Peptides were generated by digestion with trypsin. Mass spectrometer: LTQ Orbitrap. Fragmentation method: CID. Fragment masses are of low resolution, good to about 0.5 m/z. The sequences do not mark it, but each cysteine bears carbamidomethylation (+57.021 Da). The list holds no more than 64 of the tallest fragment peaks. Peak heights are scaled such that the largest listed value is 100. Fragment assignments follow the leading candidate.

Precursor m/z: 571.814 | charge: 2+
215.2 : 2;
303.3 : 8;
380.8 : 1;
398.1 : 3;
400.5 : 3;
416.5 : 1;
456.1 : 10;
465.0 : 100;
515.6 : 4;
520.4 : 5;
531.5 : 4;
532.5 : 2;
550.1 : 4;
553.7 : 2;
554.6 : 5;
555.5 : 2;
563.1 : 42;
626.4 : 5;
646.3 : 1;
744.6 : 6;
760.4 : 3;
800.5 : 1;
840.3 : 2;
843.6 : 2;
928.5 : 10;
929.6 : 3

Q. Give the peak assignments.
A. 303.3 -> y2 +RK; 531.5 -> y4 +ID; 760.4 -> y6 +ND; 928.5 -> y8 +PA; 465.0 -> y8 2+; 515.6 -> y9 2+ +T; 215.2 -> b2 +LT; 840.3 -> b8; 456.1 -> y8-H2O 2+; 563.1 -> parent-H2O 2+; 532.5 -> y4 isotope; 929.6 -> y8 isotope

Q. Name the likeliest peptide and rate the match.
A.
  LTPANDIDRK - almost certain, 99%

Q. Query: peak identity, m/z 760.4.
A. m/z 760.4 is assigned as y6, that is, the last 6 residues (NDIDRK), charge 1+.

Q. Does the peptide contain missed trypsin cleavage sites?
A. Yes, 1: after R9.